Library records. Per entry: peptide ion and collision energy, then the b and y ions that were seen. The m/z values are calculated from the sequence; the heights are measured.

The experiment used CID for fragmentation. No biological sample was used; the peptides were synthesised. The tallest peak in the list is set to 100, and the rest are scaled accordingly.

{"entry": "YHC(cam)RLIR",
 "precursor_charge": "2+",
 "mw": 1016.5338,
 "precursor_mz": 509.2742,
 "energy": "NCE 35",
 "ions": {"175.119": [43, "y(1)"], "288.203": [8, "y(2)"], "301.130": [80, "b(2)"], "309.134": [2, "b(4) 2+"], "359.213": [11, "y(5) 2+"], "365.676": [11, "b(5) 2+"], "401.287": [17, "y(3)"], "422.218": [24, "b(6) 2+"], "427.743": [19, "y(6) 2+"], "461.160": [52, "b(3)"], "557.388": [6, "y(4)"], "617.261": [13, "b(4)"], "717.419": [17, "y(5)"], "730.345": [16, "b(5)"], "843.429": [100, "b(6)"]}}

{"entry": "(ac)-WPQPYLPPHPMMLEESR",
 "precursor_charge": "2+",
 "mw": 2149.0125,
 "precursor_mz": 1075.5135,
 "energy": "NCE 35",
 "ions": {"391.194": [1, "y(3)"], "454.208": [1, "b(3)"], "520.236": [1, "y(4)"], "565.260": [4, "y(9) 2+"], "633.320": [1, "y(5)"], "662.313": [30, "y(11) 2+"], "714.325": [1, "b(5)"], "718.855": [3, "y(12) 2+"], "764.361": [2, "y(6)"], "815.899": [3, "b(13) 2+"], "827.409": [2, "b(6)"], "848.913": [46, "y(14) 2+"], "895.401": [2, "y(7)"], "924.461": [1, "b(7)"], "944.942": [9, "b(15) 2+"], "961.469": [87, "y(16) 2+"], "988.458": [1, "b(16) 2+"], "992.454": [15, "y(8)"], "1129.513": [3, "y(9)"], "1158.573": [3, "b(9)"], "1226.566": [5, "y(10)"], "1323.618": [100, "y(11)"], "1436.703": [5, "y(12)"], "1599.766": [1, "y(13)"], "1696.819": [10, "y(14)"]}}

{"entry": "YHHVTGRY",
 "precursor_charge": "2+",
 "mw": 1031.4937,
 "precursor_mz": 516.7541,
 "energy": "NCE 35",
 "ions": {"301.130": [86, "b(2)"], "366.693": [20, "y(6) 2+"], "395.204": [4, "y(3)"], "426.217": [6, "b(7) 2+"], "435.222": [22, "y(7) 2+"], "438.188": [15, "b(3)"], "496.251": [17, "y(4)"], "537.257": [4, "b(4)"], "595.320": [26, "y(5)"], "638.305": [1, "b(5)"], "732.379": [100, "y(6)"]}}

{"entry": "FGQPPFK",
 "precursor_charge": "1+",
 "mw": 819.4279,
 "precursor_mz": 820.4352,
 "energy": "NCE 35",
 "ions": {"294.181": [2, "y(2)"], "333.156": [1, "b(3)"], "391.234": [9, "y(3)"], "430.208": [3, "b(4)"], "488.287": [100, "y(4)"], "527.261": [2, "b(5)"], "616.345": [2, "y(5)"], "673.367": [2, "y(6)"], "674.330": [11, "b(6)"]}}

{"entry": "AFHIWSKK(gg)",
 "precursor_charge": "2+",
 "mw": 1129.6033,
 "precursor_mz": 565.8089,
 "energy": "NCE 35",
 "ions": {"219.113": [1, "b(2)"], "261.156": [16, "y(1)"], "331.685": [1, "y(4) 2+"], "356.172": [64, "b(3)"], "389.251": [10, "y(2)"], "435.735": [1, "b(7) 2+"], "456.756": [100, "y(6) 2+"], "469.256": [40, "b(4)"], "476.283": [27, "y(3)"], "530.290": [10, "y(7) 2+"], "655.335": [15, "b(5)"], "662.362": [86, "y(4)"], "742.367": [7, "b(6)"], "775.446": [51, "y(5)"], "870.462": [18, "b(7)"], "912.505": [5, "y(6)"]}}

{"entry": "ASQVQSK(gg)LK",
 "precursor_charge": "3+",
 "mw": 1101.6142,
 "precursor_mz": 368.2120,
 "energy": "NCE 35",
 "ions": {"130.602": [7, "y(2) 2+"], "147.113": [7, "y(1)"], "159.076": [18, "b(2)"], "251.671": [2, "y(3) 2+"], "260.197": [21, "y(2)"], "287.135": [9, "b(3)"], "295.187": [9, "y(4) 2+"], "359.216": [32, "y(5) 2+"], "386.203": [27, "b(4)"], "408.751": [42, "y(6) 2+"], "422.220": [45, "b(7) 2+"], "472.780": [40, "y(7) 2+"], "478.762": [3, "b(8) 2+"], "502.335": [9, "y(3)"], "514.262": [100, "b(5)"], "516.296": [28, "y(8) 2+"], "589.367": [24, "y(4)"], "601.294": [1, "b(6)"], "717.425": [3, "y(5)"]}}

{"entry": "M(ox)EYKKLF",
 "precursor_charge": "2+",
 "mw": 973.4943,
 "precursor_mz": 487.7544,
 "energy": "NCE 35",
 "ions": {"166.086": [20, "y(1)"], "277.085": [10, "b(2)"], "279.170": [14, "y(2)"], "348.673": [3, "b(5) 2+"], "349.715": [7, "y(5) 2+"], "405.215": [100, "b(6) 2+"], "407.265": [10, "y(3)"], "414.237": [15, "y(6) 2+"], "440.149": [8, "b(3)"], "535.360": [7, "y(4)"], "568.244": [3, "b(4)"], "696.339": [19, "b(5)"], "698.424": [24, "y(5)"], "809.423": [19, "b(6)"], "827.466": [5, "y(6)"]}}

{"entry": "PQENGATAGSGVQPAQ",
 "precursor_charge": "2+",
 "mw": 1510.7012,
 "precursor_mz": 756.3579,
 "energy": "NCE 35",
 "ions": {"218.114": [2, "y(2)"], "315.166": [63, "y(3)"], "355.161": [5, "b(3)"], "443.225": [33, "y(4)"], "469.204": [6, "b(4)"], "526.226": [3, "b(5)"], "542.293": [4, "y(5)"], "597.263": [22, "b(6)"], "599.315": [25, "y(6)"], "686.347": [10, "y(7)"], "698.310": [18, "b(7)"], "743.368": [30, "y(8)"], "769.348": [21, "b(8)"], "814.405": [19, "y(9)"], "826.369": [8, "b(9)"], "913.401": [17, "b(10)"], "915.453": [23, "y(10)"], "970.422": [4, "b(11)"], "986.490": [2, "y(11)"], "1043.512": [4, "y(12)"], "1069.491": [56, "b(12)"], "1157.555": [2, "y(13)"], "1197.549": [100, "b(13)"], "1365.639": [16, "b(15)"]}}